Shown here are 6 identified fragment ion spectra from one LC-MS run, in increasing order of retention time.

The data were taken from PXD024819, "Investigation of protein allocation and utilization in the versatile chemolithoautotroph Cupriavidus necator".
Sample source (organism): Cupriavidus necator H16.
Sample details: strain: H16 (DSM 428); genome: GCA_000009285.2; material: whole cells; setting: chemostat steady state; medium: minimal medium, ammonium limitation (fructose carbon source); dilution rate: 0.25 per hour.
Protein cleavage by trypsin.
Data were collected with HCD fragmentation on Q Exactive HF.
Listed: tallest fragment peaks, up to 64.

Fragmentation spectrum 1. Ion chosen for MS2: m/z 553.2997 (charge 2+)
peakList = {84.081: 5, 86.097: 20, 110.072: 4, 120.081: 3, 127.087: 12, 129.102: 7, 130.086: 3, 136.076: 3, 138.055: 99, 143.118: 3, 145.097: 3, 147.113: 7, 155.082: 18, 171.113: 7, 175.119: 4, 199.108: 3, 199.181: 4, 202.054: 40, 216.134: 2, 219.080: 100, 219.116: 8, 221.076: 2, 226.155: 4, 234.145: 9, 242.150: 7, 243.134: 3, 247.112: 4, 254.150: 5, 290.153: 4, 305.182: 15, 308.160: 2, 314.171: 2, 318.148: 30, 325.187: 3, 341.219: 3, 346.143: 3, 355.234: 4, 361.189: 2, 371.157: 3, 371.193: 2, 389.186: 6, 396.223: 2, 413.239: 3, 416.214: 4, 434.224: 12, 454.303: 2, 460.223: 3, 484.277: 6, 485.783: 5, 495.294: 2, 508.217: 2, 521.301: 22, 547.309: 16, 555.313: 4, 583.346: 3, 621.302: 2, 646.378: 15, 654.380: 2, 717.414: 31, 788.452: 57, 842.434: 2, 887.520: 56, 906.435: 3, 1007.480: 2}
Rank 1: AM[Oxidation]VAAVLEASK (almost certain, 99%)
Explained intensity: 69%
Protein's organism: Cupriavidus necator
Residues the ladder does not order: A1-M2
Annotation: 84.081 = imm. K-17, 86.097 = imm. L/I, 129.102 = y1-18, 130.086 = y1-17, 143.118 = int. VA-28, 147.113 = y1, 155.082 = b2-64, 171.113 = int. VA, 216.134 = y2-18, 219.080 = b2, 219.116 = int. M[Oxidation]V-28, 234.145 = y2, 242.150 = int. VAA, 243.134 = int. LE, 247.112 = int. M[Oxidation]V, 254.150 = b3-64, 290.153 = a3, 305.182 = y3, 314.171 = int. LEA, 318.148 = b3, 325.187 = b4-64, 341.219 = int. VAAV, 355.234 = int. AAVL, 361.189 = a4, 389.186 = b4, 396.223 = b5-64, 413.239 = int. AVLE, 416.214 = y4-18, 434.224 = y4, 460.223 = b5, 495.294 = b6-64, 521.301 = parent-64^2, 547.309 = y5, 646.378 = y6, 717.414 = y7, 788.452 = y8, 887.520 = y9

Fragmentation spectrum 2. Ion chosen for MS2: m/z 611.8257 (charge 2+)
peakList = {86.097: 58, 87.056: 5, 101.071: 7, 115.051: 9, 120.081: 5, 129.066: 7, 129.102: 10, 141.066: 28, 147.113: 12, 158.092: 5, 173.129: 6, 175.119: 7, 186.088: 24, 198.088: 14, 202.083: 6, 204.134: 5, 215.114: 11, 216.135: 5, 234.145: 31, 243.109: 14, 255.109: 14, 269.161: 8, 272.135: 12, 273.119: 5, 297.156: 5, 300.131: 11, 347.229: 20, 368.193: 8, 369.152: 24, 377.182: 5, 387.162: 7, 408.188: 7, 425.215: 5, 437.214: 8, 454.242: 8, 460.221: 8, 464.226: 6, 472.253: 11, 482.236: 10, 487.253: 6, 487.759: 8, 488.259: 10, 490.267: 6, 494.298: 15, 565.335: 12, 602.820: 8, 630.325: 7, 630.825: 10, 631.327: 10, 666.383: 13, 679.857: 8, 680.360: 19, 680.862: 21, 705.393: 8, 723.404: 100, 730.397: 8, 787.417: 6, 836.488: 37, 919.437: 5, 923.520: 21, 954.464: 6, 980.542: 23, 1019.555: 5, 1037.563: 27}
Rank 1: GGAGGSIGTAFLSK (almost certain, 99%)
Explained intensity: 67%
Protein's organism: Cupriavidus necator
Residues the ladder does not order: none
Annotation: 86.097 = imm. L/I, 87.056 = a2, 101.071 = int. GA-28, 115.051 = b2, 120.081 = imm. F, 129.066 = int. GA, 129.102 = y1-18, 147.113 = y1, 158.092 = a3, 186.088 = b3, 202.083 = int. GGS, 215.114 = a4, 216.135 = y2-18, 234.145 = y2, 243.109 = b4, 272.135 = a5, 273.119 = int. AGGS, 300.131 = b5, 347.229 = y3, 369.152 = b6-18, 377.182 = int. GTAF, 387.162 = b6, 482.236 = b7-18, 494.298 = y4, 565.335 = y5, 602.820 = parent-18^2, 666.383 = y6, 705.393 = y7-18, 723.404 = y7, 836.488 = y8, 923.520 = y9, 980.542 = y10, 1019.555 = y11-18, 1037.563 = y11

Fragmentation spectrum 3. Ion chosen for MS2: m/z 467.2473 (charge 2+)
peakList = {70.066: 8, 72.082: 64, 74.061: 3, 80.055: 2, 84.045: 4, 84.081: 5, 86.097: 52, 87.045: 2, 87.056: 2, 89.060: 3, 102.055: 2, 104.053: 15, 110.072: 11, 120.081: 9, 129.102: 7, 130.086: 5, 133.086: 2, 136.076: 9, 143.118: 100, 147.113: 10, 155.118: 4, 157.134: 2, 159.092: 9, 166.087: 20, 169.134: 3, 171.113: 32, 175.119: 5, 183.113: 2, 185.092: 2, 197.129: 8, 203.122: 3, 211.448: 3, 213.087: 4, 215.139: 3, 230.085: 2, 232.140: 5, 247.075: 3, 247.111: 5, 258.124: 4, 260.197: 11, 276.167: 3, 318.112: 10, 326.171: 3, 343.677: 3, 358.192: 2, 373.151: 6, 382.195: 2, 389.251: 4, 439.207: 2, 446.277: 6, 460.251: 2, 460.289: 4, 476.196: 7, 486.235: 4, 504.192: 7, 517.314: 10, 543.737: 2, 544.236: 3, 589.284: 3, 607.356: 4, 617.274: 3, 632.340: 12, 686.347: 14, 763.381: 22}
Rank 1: AVMDAWLK (almost certain, 99%)
Explained intensity: 68%
Protein's organism: Cupriavidus necator
Residues the ladder does not order: A1-V2
Annotation: 72.082 = imm. V, 84.081 = imm. K-17, 86.097 = imm. L/I, 104.053 = imm. M, 129.102 = y1-18, 130.086 = y1-17, 143.118 = a2, 147.113 = y1, 159.092 = imm. W, 171.113 = b2, 247.075 = int. MD, 258.124 = int. AW, 260.197 = y2, 318.112 = int. MDA, 373.151 = int. DAW, 382.195 = y6^2, 446.277 = y3, 486.235 = int. DAWL, 504.192 = int. MDAW, 517.314 = y4, 632.340 = y5, 763.381 = y6

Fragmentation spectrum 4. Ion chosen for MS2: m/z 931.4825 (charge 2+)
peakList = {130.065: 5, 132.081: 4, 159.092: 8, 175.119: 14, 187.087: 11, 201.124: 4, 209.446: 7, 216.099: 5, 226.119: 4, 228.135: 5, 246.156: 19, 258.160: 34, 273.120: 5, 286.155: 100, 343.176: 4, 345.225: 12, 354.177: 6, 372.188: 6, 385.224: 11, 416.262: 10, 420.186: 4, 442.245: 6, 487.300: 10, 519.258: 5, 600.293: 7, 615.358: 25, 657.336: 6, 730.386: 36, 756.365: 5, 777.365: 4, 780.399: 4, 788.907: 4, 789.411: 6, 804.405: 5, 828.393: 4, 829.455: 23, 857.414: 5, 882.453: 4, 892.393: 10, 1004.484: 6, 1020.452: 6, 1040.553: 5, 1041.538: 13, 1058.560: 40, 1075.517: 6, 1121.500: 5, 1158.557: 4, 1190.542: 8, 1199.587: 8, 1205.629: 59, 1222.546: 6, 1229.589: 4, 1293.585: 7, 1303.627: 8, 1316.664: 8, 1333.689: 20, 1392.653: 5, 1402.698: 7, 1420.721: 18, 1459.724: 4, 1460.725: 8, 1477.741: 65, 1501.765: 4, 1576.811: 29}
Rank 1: VWVGSQFQTVDQAAVAR (almost certain, 99%)
Explained intensity: 80%
Protein's organism: Cupriavidus necator
Residues the ladder does not order: V1-W2, Q8-T9
Annotation: 159.092 = imm. W, 175.119 = y1, 201.124 = int. TV, 216.099 = int. SQ, 246.156 = y2, 258.160 = a2, 273.120 = int. GSQ, 286.155 = b2, 343.176 = int. WVG, 345.225 = y3, 372.188 = int. VGSQ, 385.224 = b3, 416.262 = y4, 420.186 = int. GSQF, 442.245 = b4, 487.300 = y5, 615.358 = y6, 657.336 = b6, 730.386 = y7, 780.399 = y15-17^2, 788.907 = y15^2, 789.411 = y15^2+i, 804.405 = b7, 829.455 = y8, 1040.553 = y10-18, 1041.538 = y10-17, 1058.560 = y10, 1205.629 = y11, 1229.589 = b11-18, 1316.664 = y12-17, 1333.689 = y12, 1402.698 = y13-18, 1420.721 = y13, 1459.724 = y14-18, 1460.725 = y14-17, 1477.741 = y14, 1576.811 = y15

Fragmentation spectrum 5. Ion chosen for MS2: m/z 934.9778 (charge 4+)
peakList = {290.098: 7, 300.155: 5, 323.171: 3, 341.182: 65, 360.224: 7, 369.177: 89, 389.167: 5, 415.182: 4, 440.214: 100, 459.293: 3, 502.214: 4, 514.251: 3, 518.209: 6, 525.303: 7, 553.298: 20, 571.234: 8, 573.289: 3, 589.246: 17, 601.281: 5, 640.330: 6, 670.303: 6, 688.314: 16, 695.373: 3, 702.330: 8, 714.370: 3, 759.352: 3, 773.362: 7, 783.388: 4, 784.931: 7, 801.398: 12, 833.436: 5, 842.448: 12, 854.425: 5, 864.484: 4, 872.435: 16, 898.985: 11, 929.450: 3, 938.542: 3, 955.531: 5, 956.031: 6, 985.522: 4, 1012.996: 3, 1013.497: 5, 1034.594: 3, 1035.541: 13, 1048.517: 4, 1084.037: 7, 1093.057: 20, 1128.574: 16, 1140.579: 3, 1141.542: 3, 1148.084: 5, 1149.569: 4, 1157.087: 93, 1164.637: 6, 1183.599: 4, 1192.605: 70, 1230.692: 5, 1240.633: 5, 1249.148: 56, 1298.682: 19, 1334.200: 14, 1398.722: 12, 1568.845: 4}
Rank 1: [Gln->pyro-Glu]-QTGVAISSDVEAVLAGADC[Carbamidomethyl]LIDFTRPEGTLAHVAAAK (almost certain, 99%)
Explained intensity: 80%
Protein's organism: Cupriavidus necator
Residues the ladder does not order: Q1-V4, S8-V10, F23-R25, P26-E27, G28-H32, A34-K37
Annotation: 290.098 = int. SSD, 300.155 = int. VEA, 341.182 = a4, 360.224 = y4, 369.177 = b4, 389.167 = int. SSDV, 415.182 = int. DVEA, 440.214 = b5, 459.293 = y5, 525.303 = a6, 553.298 = b6, 640.330 = b7, 784.931 = y15^2, 833.436 = y16-18^2, 842.448 = y16^2, 898.985 = y17^2, 938.542 = y10, 955.531 = y18^2, 956.031 = y18^2+i, 1035.541 = y19^2, 1093.057 = y20^2, 1128.574 = y21^2, 1141.542 = b12, 1148.084 = y22-18^2, 1157.087 = y22^2, 1164.637 = y12, 1183.599 = y23-18^2, 1192.605 = y23^2, 1240.633 = y24-17^2, 1249.148 = y24^2, 1298.682 = y25^2, 1334.200 = y26^2, 1398.722 = y27^2, 1568.845 = y15

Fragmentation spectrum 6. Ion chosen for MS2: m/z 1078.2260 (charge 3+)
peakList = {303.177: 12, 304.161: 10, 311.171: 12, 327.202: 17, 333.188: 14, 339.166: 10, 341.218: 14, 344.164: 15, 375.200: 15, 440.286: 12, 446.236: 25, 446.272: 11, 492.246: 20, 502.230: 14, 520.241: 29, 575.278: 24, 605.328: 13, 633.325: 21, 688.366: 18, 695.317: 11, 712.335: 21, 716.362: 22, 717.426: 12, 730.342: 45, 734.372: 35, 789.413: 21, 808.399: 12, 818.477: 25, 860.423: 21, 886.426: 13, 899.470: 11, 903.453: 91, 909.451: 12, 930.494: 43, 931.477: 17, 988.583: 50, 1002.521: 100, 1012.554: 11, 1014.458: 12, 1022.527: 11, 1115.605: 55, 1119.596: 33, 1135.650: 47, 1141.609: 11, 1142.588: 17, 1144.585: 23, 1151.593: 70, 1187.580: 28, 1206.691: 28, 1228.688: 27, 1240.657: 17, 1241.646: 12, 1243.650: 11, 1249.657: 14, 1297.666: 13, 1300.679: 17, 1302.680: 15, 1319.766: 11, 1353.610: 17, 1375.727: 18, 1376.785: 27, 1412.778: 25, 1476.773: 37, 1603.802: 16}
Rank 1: EGSLPM[Oxidation]VPPTVM[Oxidation]GDATGALGLAFGITSAILSAR (highly likely, 90%)
Explained intensity: 22%
Protein's organism: Cupriavidus necator
Residues the ladder does not order: E1-V7, P8-L19, G24-I25, S27-I29, S31-R33
Annotation: 333.188 = y3, 344.164 = int. PM[Oxidation]V, 446.272 = y4, 502.230 = int. PTVM[Oxidation]G, 712.335 = b7-18, 717.426 = y7, 730.342 = b7, 818.477 = y8, 988.583 = y10, 1135.650 = y11, 1206.691 = y12, 1243.650 = y26-17^2, 1319.766 = y13, 1376.785 = y14